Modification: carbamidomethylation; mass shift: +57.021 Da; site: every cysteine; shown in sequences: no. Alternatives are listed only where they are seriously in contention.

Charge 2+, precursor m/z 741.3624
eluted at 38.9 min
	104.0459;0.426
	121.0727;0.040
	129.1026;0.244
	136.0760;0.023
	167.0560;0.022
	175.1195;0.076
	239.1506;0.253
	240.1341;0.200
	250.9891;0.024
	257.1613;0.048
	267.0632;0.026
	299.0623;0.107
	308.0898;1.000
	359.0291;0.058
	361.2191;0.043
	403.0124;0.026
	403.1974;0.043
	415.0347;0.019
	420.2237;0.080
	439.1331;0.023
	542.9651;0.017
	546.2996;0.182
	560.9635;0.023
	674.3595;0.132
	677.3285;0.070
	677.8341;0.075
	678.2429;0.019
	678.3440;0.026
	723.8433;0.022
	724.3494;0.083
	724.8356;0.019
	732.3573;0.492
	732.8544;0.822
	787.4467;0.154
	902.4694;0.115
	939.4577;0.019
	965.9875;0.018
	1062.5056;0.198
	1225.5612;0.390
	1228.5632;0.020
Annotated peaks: [(732.8544, "precursor-NH3²⁺"), (732.3573, "precursor-H2O²⁺"), (1225.5612, "y10"), (239.1506, "b2-H2O"), (240.1341, "b2-NH3"), (1062.5056, "y9"), (546.2996, "y5"), (787.4467, "y7"), (674.3595, "y6"), (902.4694, "y8"), (420.2237, "b3"), (175.1195, "y1"), (677.8341, "y11²⁺+i"), (677.3285, "y11²⁺"), (257.1613, "b2"), (361.2191, "y3"), (403.1974, "b3-NH3"), (136.0760, "immonium Y")]
Match: QKYCDLQGQSVR (very strong)
Molecular formula: C61H100N20O21S | Error: +0.7 ppm | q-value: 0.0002 | From protein: Hemelipoglycoprotein, putative (IscW_ISCW021709, B7Q406) | Position in protein: 1372-1383 | Protein's organism: Ixodes scapularis | Stretches of unproven order: G8-Q9, S10-V11

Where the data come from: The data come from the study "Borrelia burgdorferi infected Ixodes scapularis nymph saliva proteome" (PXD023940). Recorded for this sample: organism: Ixodes scapularis; material: saliva. Protease: trypsin. Spectra were acquired on Q Exactive.